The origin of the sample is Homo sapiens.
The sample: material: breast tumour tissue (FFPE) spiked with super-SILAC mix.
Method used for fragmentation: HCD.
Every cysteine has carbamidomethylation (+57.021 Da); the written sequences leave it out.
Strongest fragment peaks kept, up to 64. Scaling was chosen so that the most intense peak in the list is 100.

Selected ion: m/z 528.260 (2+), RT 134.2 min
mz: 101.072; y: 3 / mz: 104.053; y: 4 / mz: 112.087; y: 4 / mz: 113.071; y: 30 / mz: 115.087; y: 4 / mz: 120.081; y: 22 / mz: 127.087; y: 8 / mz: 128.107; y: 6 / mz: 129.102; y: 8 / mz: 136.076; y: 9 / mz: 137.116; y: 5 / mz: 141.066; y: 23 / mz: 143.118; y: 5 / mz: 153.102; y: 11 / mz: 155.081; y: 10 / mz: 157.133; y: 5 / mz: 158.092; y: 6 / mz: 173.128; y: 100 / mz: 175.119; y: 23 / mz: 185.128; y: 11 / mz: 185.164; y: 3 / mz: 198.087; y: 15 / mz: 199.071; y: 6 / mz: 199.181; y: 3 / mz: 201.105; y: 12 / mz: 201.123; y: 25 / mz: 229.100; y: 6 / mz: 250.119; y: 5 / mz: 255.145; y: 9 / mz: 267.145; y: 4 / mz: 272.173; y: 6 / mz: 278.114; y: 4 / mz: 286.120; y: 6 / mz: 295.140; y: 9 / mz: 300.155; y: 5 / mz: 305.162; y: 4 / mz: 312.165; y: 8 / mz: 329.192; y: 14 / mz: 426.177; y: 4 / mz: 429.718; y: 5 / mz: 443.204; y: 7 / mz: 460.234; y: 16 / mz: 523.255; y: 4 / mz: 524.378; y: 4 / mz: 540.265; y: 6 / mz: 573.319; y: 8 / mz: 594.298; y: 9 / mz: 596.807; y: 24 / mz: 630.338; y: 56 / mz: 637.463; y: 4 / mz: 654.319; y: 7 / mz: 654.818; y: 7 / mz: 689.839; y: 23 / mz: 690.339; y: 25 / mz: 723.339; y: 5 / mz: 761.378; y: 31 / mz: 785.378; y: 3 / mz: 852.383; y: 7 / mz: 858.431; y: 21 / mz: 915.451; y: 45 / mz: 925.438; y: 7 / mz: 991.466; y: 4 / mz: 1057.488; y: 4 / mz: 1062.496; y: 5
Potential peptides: {"(+43.01)-PGPMGLMGPR": "high"}
Modified residues: carbamylation on the N-terminus
Elemental formula: C44H74N14O12S2
Calculated monoisotopic mass: 1054.5052 Da
Species: Homo sapiens
Residues the ladder does not order: none
Identified fragments:
mz: 101.072; y: 3; assignment: ? / mz: 104.053; y: 4; assignment: imm M / mz: 112.087; y: 4; assignment: imm R-NH3 / mz: 113.071; y: 30; assignment: a1 / mz: 115.087; y: 4; assignment: ? / mz: 120.081; y: 22; assignment: ? / mz: 127.087; y: 8; assignment: internal-GP-CO / mz: 128.107; y: 6; assignment: ? / mz: 129.102; y: 8; assignment: ? / mz: 136.076; y: 9; assignment: ? / mz: 137.116; y: 5; assignment: ? / mz: 141.066; y: 23; assignment: b1 / mz: 143.118; y: 5; assignment: ? / mz: 153.102; y: 11; assignment: ? / mz: 155.081; y: 10; assignment: internal-GP / mz: 157.133; y: 5; assignment: ? / mz: 158.092; y: 6; assignment: y1-NH3 / mz: 173.128; y: 100; assignment: ? / mz: 175.119; y: 23; assignment: y1 / mz: 185.128; y: 11; assignment: ? / mz: 185.164; y: 3; assignment: ? / mz: 198.087; y: 15; assignment: b2 / mz: 199.071; y: 6; assignment: ? / mz: 199.181; y: 3; assignment: ? / mz: 201.105; y: 12; assignment: internal-PM-CO / mz: 201.123; y: 25; assignment: ? / mz: 229.100; y: 6; assignment: internal-PM / mz: 250.119; y: 5; assignment: ? / mz: 255.145; y: 9; assignment: y2-NH3 / mz: 267.145; y: 4; assignment: a3 / mz: 272.173; y: 6; assignment: y2 / mz: 278.114; y: 4; assignment: ? / mz: 286.120; y: 6; assignment: internal-GPM / mz: 295.140; y: 9; assignment: b3 / mz: 300.155; y: 5; assignment: ? / mz: 305.162; y: 4; assignment: ? / mz: 312.165; y: 8; assignment: y3-NH3 / mz: 329.192; y: 14; assignment: y3 / mz: 426.177; y: 4; assignment: b4 / mz: 429.718; y: 5; assignment: y8++ / mz: 443.204; y: 7; assignment: y4-NH3 / mz: 460.234; y: 16; assignment: y4 / mz: 523.255; y: 4; assignment: ? / mz: 524.378; y: 4; assignment: ? / mz: 540.265; y: 6; assignment: ? / mz: 573.319; y: 8; assignment: y5 / mz: 594.298; y: 9; assignment: ? / mz: 596.807; y: 24; assignment: ? / mz: 630.338; y: 56; assignment: y6 / mz: 637.463; y: 4; assignment: ? / mz: 654.319; y: 7; assignment: ? / mz: 654.818; y: 7; assignment: ? / mz: 689.839; y: 23; assignment: ? / mz: 690.339; y: 25; assignment: ? / mz: 723.339; y: 5; assignment: ? / mz: 761.378; y: 31; assignment: y7 / mz: 785.378; y: 3; assignment: ? / mz: 852.383; y: 7; assignment: ? / mz: 858.431; y: 21; assignment: y8 / mz: 915.451; y: 45; assignment: y9 / mz: 925.438; y: 7; assignment: ? / mz: 991.466; y: 4; assignment: ? / mz: 1057.488; y: 4; assignment: ? / mz: 1062.496; y: 5; assignment: ?